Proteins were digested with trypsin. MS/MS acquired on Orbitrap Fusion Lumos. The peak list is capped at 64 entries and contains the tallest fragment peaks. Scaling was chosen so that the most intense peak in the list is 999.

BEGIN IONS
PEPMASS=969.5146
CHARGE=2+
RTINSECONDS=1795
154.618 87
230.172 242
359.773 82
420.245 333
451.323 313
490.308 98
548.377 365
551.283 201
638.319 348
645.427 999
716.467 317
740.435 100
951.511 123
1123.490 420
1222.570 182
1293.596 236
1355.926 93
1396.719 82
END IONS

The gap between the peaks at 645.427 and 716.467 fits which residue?
Measured gap 71.040 versus residue mass 71.037: a match to alanine (A).

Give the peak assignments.
y1 +K(tmtpro) 451.323
y2 +P 548.377
y3 +P 645.427
y4 +A 716.467
b1 +(tmtpro)-D 420.245
b2 +M 551.283
b3 +S 638.319
b8 1123.490
b9 +V 1222.570
b10 +A 1293.596

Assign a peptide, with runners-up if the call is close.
{"(tmtpro)-DMSPSEGDVAPPK(tmtpro)": "very strong"}

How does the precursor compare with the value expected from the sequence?
Theoretical m/z = 969.5103, thus error = +4.4 ppm.